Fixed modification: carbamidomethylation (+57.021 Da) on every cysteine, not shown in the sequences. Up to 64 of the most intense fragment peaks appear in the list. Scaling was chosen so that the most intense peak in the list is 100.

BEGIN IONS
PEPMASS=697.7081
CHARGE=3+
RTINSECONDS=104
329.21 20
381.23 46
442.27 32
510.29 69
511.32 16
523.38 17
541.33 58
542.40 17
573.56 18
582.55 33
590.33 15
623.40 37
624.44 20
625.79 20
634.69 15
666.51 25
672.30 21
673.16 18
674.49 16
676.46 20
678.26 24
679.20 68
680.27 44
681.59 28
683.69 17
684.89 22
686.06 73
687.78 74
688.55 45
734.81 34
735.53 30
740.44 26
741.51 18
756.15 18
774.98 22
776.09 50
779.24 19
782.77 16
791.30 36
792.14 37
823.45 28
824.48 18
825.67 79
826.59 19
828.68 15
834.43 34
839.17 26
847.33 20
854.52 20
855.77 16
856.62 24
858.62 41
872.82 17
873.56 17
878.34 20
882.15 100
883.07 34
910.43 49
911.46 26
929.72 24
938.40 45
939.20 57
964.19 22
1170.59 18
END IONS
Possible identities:
1. NTLIVPDTLTLSEALESFK - 99%
PTMs: none
Formula: C94H155N21O32
Bonds covered: 10 of 18
Order taken from the database: N1-T2, P6-T8, L9-L11, E13-A14, S17-K19
Fragment matches:
m/z 882.15: y16++
m/z 825.67: y15++
m/z 510.29: y4
m/z 541.33: b5
m/z 776.09: y14++
m/z 910.43: y8
m/z 381.23: y3
m/z 938.40: y17++
m/z 623.40: y5
m/z 791.30: b15++
m/z 734.81: b14++
m/z 582.55: b11-H2O++
m/z 442.27: b4
m/z 823.45: y7
m/z 911.46: y8 iso1
m/z 929.72: y17-H2O++
m/z 964.19: b18-H2O++
m/z 854.52: b8
m/z 329.21: b3
m/z 824.48: y7 iso1
m/z 523.38: b5-H2O
m/z 542.40: b5 iso1
m/z 511.32: y4 iso1

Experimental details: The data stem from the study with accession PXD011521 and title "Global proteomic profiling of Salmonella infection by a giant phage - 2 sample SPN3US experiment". Proteolysis: trypsin. Acquired on LTQ Orbitrap Velos. The fragment scans are low resolution (about ±0.5 m/z).